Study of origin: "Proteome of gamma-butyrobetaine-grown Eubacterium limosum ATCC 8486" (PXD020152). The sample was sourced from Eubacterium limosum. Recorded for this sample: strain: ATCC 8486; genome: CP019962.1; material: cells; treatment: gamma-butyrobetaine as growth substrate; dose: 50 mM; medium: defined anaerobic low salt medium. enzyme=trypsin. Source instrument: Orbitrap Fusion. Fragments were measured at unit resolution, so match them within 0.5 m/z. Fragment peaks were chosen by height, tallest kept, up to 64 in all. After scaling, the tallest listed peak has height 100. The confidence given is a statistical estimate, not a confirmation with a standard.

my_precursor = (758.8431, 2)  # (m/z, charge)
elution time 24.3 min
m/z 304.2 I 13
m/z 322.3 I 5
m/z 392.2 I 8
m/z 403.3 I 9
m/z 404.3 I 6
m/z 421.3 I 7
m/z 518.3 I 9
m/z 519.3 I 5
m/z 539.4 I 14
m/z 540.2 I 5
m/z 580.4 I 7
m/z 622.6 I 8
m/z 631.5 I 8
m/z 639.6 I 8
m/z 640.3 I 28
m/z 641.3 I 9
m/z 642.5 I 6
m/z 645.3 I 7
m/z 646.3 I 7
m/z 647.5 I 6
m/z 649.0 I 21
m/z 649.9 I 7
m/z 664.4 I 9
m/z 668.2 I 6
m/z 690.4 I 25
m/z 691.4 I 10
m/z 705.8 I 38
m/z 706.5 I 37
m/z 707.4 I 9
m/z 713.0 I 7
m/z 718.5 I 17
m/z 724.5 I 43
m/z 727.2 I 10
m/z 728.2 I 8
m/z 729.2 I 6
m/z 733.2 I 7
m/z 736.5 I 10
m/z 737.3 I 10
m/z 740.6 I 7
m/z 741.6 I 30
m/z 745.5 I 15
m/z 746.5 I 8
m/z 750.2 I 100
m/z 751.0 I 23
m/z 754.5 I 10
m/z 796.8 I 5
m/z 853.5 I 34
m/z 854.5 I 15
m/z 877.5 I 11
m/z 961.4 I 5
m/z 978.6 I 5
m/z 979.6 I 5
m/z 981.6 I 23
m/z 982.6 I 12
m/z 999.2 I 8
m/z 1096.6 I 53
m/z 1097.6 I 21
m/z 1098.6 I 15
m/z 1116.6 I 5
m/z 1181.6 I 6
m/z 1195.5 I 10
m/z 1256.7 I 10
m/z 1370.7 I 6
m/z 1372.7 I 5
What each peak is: 392.2: y3, 539.4: y4, 640.3: y5, 754.5: y6, 853.5: y7, 981.6: y8, 1096.6: y9, 1195.5: y10, 649.0: y11++, 322.3: b3, 421.3: b4, 664.4: b6, 877.5: b8, 978.6: b9, 1256.7: b11, 1370.7: b12, 736.5: y6-H2O, 304.2: b3-H2O, 403.3: b4-H2O, 518.3: b5-H2O, 745.5: b7-H2O, 750.2: precursor-H2O++, 540.2: y4 isotope, 641.3: y5 isotope, 854.5: y7 isotope, 982.6: y8 isotope, 1097.6: y9 isotope
Best hit: GYTVDQVNTM(+15.99)MNK
Confidence: 0.85
Could also be: GYTVDQVNTMM(+15.99)NK, probability 0.15
Modifications: oxidation on M10
Theoretical neutral mass: 1515.6698 Da
Precursor mass error: +1.2 ppm
Matched intensity: 52%
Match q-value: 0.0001
Organism: Eubacterium limosum
Observed mass: 1515.672 Da